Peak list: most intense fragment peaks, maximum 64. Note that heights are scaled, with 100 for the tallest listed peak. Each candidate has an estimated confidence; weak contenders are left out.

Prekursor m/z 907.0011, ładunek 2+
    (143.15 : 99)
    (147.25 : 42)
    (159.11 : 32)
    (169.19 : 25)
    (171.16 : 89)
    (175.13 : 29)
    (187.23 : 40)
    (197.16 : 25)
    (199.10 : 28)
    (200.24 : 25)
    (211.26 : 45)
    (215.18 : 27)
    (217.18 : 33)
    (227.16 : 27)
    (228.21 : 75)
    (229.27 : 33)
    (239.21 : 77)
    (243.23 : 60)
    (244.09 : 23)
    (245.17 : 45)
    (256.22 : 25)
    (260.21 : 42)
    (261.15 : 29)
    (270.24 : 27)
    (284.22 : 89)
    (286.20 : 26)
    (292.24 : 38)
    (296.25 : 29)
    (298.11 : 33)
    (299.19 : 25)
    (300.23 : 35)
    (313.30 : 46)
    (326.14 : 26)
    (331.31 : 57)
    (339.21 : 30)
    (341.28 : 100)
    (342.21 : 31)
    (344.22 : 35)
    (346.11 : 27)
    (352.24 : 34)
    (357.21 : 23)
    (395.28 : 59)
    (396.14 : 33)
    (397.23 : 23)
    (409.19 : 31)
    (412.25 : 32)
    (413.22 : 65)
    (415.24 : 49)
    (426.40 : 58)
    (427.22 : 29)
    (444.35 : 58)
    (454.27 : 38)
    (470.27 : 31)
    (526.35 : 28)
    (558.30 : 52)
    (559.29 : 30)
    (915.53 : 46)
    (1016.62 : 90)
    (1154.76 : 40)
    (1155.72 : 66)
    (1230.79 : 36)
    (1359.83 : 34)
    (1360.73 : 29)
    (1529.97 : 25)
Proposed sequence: GLLGLEDVTDELNIALK (prob. 99%)
Formula: C80H137N19O28
Error: -0.2 ppm
Observed mass: 1811.988 Da
Residues the ladder does not order: G1-L2, D7-V8, D10-L12
Assigned peaks: 147.25 is y1 +K | 260.21 is y2 +L | 331.31 is y3 +A | 444.35 is y4 +I | 558.30 is y5 +N | 915.53 is y8 +DEL | 1016.62 is y9 +T | 1230.79 is y11 +DV | 1359.83 is y12 +E | 1529.97 is y14 +GL | 171.16 is b2 +GL | 284.22 is b3 +L | 341.28 is b4 +G | 454.27 is b5 +L | 143.15 is a2 | 256.22 is a3 | 313.30 is y3-H2O or a4 | 426.40 is y4-H2O or a5 | 1360.73 is y12 M+1

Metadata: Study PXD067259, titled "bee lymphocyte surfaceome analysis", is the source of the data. This sample is of Apis mellifera origin. The sample: material: hemocytes; extract: cell-surface tryptic shaving peptides. Protein cleavage by trypsin. Fragmentation by HCD; spectra measured on Orbitrap Exploris 240. Fragment tolerance: 0.5 m/z.